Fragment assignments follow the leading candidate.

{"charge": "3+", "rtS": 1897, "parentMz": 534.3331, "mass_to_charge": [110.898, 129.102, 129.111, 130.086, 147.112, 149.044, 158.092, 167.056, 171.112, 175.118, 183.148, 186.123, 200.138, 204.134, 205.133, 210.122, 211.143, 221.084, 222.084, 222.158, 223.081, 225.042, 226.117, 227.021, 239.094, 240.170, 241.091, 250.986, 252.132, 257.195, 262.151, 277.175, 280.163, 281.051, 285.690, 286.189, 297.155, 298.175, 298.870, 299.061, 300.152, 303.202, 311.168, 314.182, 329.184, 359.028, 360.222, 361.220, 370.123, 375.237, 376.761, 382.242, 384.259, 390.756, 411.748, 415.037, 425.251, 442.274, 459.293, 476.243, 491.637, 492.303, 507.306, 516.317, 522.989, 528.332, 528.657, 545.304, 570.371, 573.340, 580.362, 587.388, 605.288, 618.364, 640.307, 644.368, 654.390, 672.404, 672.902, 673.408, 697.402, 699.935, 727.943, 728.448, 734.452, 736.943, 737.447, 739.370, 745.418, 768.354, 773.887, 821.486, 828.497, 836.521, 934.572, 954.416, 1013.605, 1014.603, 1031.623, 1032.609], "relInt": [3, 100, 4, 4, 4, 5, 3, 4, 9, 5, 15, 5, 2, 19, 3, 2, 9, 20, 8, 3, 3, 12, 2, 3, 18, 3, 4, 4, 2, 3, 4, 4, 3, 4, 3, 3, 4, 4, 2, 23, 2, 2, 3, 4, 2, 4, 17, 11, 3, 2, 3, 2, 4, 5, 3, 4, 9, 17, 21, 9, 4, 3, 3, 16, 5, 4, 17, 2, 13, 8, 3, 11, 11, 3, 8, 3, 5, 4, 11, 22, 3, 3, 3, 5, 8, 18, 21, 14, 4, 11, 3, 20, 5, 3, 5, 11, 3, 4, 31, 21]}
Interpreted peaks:
ion	m/z
b2^2	129.102
y10	1031.623
y5	459.293
y14^2+i	737.447
y8	821.486
y2	204.134
y14^2	736.943
y4	360.222
b4	442.274
prec-17^3	528.657
y10^2	516.317
int. PL-28	183.148
b5	570.371
y6	587.388
y13^2	672.902
b4-17	425.251
int. PL	211.143
y7	734.452
int. PLSFK	573.340
b3^2	186.123
y9	934.572
b7^2	390.756
prec-18^3	528.332
int. KVGV	384.259
b5-17^2	277.175
int. PLS	298.175
int. KNA	314.182
y1	147.112
int. PLSFKV	672.404
y1-17	130.086
b9	1014.603
y14^3	491.637
b2-17	240.170
b2	257.195
y10-18	1013.605
y10-18^2	507.306
y11^2	580.362
b14^2	727.943
b5^2	285.690
int. PLS-18	280.163
b7-17^2	382.242
int. FKV	375.237
y3	303.202
int. AK	200.138
Best match: KKNAKPLSFKVGVGK (99%)
Calculated monoisotopic mass: 1599.9824 Da | Mass error: -3.1 ppm | Source protein: Peptidyl-prolyl cis-trans isomerase FKBP3 (FKBP3, Q00688) | Position in protein: 156-170 | Measured neutral mass: 1599.977 Da | Order not fixed by the main ion series: none

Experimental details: The sample material stems from Homo sapiens. Proteolysis: trypsin. Precursors were fragmented using HCD.